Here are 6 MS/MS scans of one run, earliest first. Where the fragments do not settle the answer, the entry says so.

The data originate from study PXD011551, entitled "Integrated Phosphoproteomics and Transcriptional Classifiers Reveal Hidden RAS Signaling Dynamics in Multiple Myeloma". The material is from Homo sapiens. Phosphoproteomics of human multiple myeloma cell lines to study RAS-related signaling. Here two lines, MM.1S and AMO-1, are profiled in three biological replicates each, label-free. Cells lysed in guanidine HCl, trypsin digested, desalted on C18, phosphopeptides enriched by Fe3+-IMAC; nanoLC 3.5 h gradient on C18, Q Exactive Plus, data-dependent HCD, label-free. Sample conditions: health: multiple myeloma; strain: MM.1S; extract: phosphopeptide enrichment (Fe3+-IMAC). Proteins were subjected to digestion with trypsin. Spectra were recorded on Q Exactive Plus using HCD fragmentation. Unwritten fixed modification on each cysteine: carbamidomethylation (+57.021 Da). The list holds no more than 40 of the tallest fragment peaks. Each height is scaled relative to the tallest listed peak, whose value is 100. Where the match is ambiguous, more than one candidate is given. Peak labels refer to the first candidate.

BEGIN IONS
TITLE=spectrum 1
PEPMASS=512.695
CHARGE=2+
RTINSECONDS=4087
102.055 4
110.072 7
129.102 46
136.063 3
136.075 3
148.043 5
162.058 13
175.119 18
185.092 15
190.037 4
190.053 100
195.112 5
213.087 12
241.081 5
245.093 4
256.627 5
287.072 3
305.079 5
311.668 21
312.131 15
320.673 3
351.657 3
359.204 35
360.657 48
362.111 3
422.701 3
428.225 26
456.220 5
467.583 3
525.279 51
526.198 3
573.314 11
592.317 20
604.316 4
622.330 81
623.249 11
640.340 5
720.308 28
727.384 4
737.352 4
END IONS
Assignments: y1 +R = 175.119 | y3 +PS = 359.204 | y4 +S[Phospho] = 526.198 | y5 +P = 623.249 | y5++ = 312.131 | y6 +P = 720.308 | y6++ = 360.657 | b1 +[Acetyl]-M[Oxidation] = 190.053 | b2 +D = 305.079 | y4-H3PO4 = 428.225 | y5-H3PO4 = 525.279 | y6-H3PO4 = 622.330 | y6-H3PO4++ = 311.668 | y7-H3PO4 = 737.352 | b2-CH4SO = 241.081 | b2-H2O = 287.072 | a1 = 162.058 | int(PS) = 185.092 | int(PP) = 195.112 | int(DP) = 213.087 | int(PPS[Phospho]) = 362.111
Ranking:
1. [Acetyl]-M[Oxidation]DPPS[Phospho]PSR | almost certain
Theoretical neutral mass: 1023.3733 Da; Observed mass: 1023.375 Da

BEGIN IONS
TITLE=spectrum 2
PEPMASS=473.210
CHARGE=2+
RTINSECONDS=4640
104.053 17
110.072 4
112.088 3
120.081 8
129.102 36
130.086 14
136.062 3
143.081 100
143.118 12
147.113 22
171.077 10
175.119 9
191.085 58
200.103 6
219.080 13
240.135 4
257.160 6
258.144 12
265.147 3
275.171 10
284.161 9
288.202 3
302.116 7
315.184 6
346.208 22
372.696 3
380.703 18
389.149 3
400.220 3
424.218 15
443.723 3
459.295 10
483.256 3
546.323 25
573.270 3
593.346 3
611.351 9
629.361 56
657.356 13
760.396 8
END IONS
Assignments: y1 +K = 147.113 | y2 +Q = 275.171 | y3 +A = 346.208 | y4 +L = 459.295 | y5 +S = 546.323 | b2 +SM = 219.080 | y1-H2O = 129.102 | y1-NH3 = 130.086 | y2-H2O = 257.160 | y2-NH3 = 258.144 | y6-H3PO4 = 629.361 | y6-H3PO4++ = 315.184 | y7-H3PO4 = 760.396 | y7-H3PO4++ = 380.703 | b3-H3PO4 = 302.116 | b4-H3PO4 = 389.149 | b6-H3PO4 = 573.270 | a2 = 191.085 | prec-H3PO4++ = 424.218 | int(AQ) = 200.103 | int(SLAQ) = 400.220 | M immonium = 104.053
Ranking:
1. SMT[Phospho]SLAQK | almost certain
Theoretical neutral mass: 944.4038 Da; Observed mass: 944.405 Da

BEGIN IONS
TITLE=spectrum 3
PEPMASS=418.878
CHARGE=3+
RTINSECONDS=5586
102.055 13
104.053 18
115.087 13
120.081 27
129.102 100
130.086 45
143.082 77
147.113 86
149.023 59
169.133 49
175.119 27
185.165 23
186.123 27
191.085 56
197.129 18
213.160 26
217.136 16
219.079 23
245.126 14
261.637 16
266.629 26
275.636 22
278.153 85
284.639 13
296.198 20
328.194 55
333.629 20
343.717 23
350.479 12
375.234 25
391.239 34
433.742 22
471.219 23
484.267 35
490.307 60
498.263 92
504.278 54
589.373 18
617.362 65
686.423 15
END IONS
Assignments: y1 +K = 147.113 | y2 +M = 278.153 | y3 +I = 391.239 | y4 +V = 490.307 | y5 +V = 589.373 | y6 +P = 686.423 | y6++ = 343.717 | b2 +GK = 186.123 | b6++ = 333.629 | y1-H2O = 129.102 | y1-NH3 = 130.086 | b5-H3PO4 = 471.219 | b6-H3PO4++ = 284.639 | int(PVV) = 296.198 | E immonium = 102.055 | M immonium = 104.053
Ranking:
1. GKS[Phospho]SEPVVIMK | about even
2. GKSS[Phospho]EPVVIMK | about even
The peaks do not settle the modification site.
Observed mass: 1253.612 Da

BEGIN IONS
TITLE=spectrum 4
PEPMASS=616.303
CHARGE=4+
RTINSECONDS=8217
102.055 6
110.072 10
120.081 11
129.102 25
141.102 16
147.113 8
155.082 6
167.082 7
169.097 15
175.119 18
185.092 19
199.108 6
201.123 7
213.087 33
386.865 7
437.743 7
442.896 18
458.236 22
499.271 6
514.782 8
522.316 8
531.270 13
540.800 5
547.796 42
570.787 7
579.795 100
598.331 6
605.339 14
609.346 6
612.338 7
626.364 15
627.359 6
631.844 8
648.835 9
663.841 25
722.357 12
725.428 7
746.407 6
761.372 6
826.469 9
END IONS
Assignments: y1 +R = 175.119 | y4 +PLH = 522.316 | y5 +S = 609.346 | y6 +H = 746.407 | y9++ +PM[Oxidation]A = 531.270 | y10++ +P = 579.795 | y10+++ = 386.865 | y12++ +PA = 663.841 | y12+++ = 442.896 | y9-CH4SO++ = 499.271 | y10-CH4SO++ = 547.796 | y10-H2O++ = 570.787 | y12-CH4SO++ = 631.844 | y14-NH3++ = 761.372 | b6-H3PO4 = 612.338 | b8-H3PO4 = 826.469 | int(PA-CO) = 141.102 | int(SP-H2O) = 167.082 | int(PA) = 169.097 | int(SP) = 185.092 | int(TP) = 199.108 | int(PD) = 213.087 | E immonium = 102.055 | H immonium = 110.072
Ranking:
1. AKS[Phospho]ELTLTPDPAPPM[Oxidation]AHSPLHR | less likely
2. AKSELTLT[Phospho]PDPAPPM[Oxidation]AHSPLHR | less likely
3. AKSELT[Phospho]LTPDPAPPM[Oxidation]AHSPLHR | less likely
The peaks do not settle the modification site.
Observed mass: 2461.183 Da

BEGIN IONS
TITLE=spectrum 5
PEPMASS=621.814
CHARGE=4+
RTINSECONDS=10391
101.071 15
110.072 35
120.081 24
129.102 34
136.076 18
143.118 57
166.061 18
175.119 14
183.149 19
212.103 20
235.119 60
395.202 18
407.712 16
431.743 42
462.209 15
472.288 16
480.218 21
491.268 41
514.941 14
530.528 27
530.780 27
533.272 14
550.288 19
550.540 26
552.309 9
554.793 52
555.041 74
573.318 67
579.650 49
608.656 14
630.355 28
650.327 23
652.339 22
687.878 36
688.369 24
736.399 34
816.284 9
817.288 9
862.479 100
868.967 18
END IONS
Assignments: y1 +R = 175.119 | y3 +YG = 395.202 | y5 +KE = 652.339 | y7 +PL = 862.479 | y7++ = 431.743 | y9++ +QI = 552.309 | y11++ +GV = 630.355 | y12++ +D = 687.878 | y13++ +P = 736.399 | y13+++ = 491.268 | b7 = 650.327 | y16-H3PO4++ = 868.967 | a2 = 143.118 | int(PH) = 235.119 | int(PHSAS) = 480.218 | int(PLKEYG) = 688.369 | Q immonium = 101.071 | H immonium = 110.072 | Y immonium = 136.076
Ranking:
1. GIPHSASPVS[Phospho]PDGVQIPLKEYGR | highly likely
2. GIPHSAS[Phospho]PVSPDGVQIPLKEYGR | less likely
The peaks do not settle the modification site.
Theoretical neutral mass: 2483.2210 Da; Observed mass: 2483.227 Da

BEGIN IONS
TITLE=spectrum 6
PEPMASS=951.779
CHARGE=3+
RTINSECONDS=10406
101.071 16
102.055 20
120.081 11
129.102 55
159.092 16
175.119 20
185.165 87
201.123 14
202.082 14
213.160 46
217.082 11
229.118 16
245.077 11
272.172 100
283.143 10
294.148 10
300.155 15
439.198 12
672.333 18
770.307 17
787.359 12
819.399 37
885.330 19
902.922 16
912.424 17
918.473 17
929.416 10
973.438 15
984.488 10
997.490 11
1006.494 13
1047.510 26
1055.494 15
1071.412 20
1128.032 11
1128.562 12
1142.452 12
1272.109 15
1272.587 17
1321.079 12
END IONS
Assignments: y1 +R = 175.119 | y2 +P = 272.172 | y6 = 770.307 | y7 +D = 885.330 | y8 +W = 1071.412 | y9 +A = 1142.452 | y15++ = 912.424 | y18++ +GQT = 1055.494 | y23++ = 1321.079 | b2 +VL = 213.160 | y6-H3PO4 = 672.333 | y7-H3PO4 = 787.359 | y8-H3PO4 = 973.438 | y18-H3PO4++ = 1006.494 | y20-H3PO4++ = 1128.032 | y23-H3PO4++ = 1272.109 | a2 = 185.165 | int(LS) = 201.123 | int(SN) = 202.082 | int(DT) = 217.082 | Q immonium = 101.071 | E immonium = 102.055 | W immonium = 159.092
Ranking:
1. VLSNSGWGQTPIKQNTAWDTETS[Phospho]PR | more likely than not
2. VLSNSGWGQTPIKQNTAWDTET[Phospho]SPR | less likely
The peaks do not settle the modification site.
Observed mass: 2852.315 Da